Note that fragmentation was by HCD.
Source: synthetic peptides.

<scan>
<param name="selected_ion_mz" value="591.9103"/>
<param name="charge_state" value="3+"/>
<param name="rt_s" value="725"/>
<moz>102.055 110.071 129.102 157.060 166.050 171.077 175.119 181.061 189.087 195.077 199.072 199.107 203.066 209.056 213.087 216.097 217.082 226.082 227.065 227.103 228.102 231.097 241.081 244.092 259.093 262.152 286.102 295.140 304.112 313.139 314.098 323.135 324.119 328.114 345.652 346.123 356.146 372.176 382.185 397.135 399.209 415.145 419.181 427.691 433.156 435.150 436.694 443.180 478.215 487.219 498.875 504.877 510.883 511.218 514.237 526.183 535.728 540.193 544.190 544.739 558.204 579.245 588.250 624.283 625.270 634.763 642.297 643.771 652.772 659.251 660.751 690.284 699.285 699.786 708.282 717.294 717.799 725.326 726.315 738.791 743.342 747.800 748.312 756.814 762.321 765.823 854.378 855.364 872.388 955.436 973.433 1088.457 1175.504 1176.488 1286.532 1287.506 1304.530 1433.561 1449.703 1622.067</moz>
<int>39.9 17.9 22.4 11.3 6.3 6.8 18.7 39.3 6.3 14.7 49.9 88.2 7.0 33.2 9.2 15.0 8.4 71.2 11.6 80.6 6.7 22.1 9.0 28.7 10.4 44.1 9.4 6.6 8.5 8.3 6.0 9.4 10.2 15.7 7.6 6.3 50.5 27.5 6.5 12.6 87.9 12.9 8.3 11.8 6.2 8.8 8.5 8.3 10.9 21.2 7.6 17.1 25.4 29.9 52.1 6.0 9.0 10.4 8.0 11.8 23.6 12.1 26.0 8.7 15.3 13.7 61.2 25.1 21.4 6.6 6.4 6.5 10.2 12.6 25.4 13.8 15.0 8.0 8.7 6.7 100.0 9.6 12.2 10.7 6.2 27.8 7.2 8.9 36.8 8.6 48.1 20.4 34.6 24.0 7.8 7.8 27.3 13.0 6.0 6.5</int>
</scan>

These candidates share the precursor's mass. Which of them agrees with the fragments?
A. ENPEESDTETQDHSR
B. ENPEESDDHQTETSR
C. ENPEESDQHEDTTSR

A. Series b and y, matched ions: 21 for A, 14 for B and 14 for C.

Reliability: 99%
Fragment matches: 743.342 [y6] | 199.107 [internal PE-28] | 399.209 [y3] | 227.103 [internal PE] | 226.082 [b2-18] | 642.297 [y5] | 514.237 [y4] | 356.146 [internal PEE] | 199.072 [internal ES-18] | 973.433 [y8] | 262.152 [y2] | 102.055 [a1] | 872.388 [y7] | 1175.504 [y10] | 511.218 [y13^3 M+1] | 244.092 [b2] | 765.823 [y13^2] | 372.176 [y6^2] | 1304.530 [y11] | 588.250 [y10^2] | 708.282 [y12-18^2] | 510.883 [y13^3] | 643.771 [y11-18^2] | 558.204 [internal PEESD] | 231.097 [internal TE] | 652.772 [y11^2] | 487.219 [y8^2] | 1088.457 [y9] | 175.119 [y1] | 110.071 [imm H] | 328.114 [internal EES-18] | 625.270 [y5-17] | 717.799 [y12^2 M+1] | 216.097 [a2] | 717.294 [y12^2] | 1433.561 [y12] | 579.245 [y10-18^2] | 544.739 [y9^2] | 427.691 [y7-18^2] | 227.065 [b2-17] | 478.215 [y8-18^2] | 756.814 [y13-18^2] | 259.093 [internal EE] | 324.119 [b3-17] | 323.135 [b3-18] | 286.102 [internal SDT-18] | 213.087 [internal TE-18] | 241.081 [internal EE-18] | 535.728 [y9-18^2] | 855.364 [y7-17] | 726.315 [y6-17] | 624.283 [y5-18] | 955.436 [y8-18] | 436.694 [y7^2] | 304.112 [internal SDT] | 217.082 [internal ES] | 313.139 [y5-17^2] | 443.180 [internal PEES] | 725.326 [y6-18] | 1286.532 [y11-18] | 1287.506 [y11-17] | 854.378 [y7-18] | 203.066 [internal SD] | 659.251 [internal PEESDT] | 382.185 [y3-17] | 189.087 [internal ES-28] | 346.123 [internal EES] | 433.156 [internal ESDT]